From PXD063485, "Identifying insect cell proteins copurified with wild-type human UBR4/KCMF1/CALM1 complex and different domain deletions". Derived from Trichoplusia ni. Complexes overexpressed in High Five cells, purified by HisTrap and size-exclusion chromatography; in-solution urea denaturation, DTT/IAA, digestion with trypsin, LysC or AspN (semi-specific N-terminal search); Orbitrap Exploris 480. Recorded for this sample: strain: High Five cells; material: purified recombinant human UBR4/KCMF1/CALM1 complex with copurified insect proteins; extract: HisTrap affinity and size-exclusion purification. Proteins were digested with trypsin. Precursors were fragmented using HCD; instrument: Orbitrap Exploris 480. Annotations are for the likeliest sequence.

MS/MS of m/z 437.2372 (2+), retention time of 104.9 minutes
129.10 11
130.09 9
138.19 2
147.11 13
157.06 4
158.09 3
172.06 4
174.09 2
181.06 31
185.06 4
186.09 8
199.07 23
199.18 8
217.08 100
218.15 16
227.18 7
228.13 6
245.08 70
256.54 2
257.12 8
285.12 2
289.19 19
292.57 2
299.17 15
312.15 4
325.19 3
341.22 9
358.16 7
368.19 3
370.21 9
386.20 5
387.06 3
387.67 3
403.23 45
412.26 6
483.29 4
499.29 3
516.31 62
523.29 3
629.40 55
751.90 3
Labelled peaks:
ion	m/z
y1-H2O+	129.10
y1-NH3+	130.09
y1+	147.11
int. NA-CO	158.09
int. NA	186.09
int. LI-CO	199.18
a2+	217.08
y2+	218.15
int. LI	227.18
int. IN	228.13
b2+	245.08
int. NAA	257.12
y3+	289.19
int. INA	299.17
int. LIN	341.22
b3+	358.16
int. INAA	370.21
y4-NH3+	386.20
y4+	403.23
int. LINA	412.26
y5-NH3+	499.29
y5+	516.31
y6+	629.40
Call: DELINAAK
Confidence in the match: confident
Modifications: none | Molecular formula: C37H64N10O14 | Explained intensity: 83%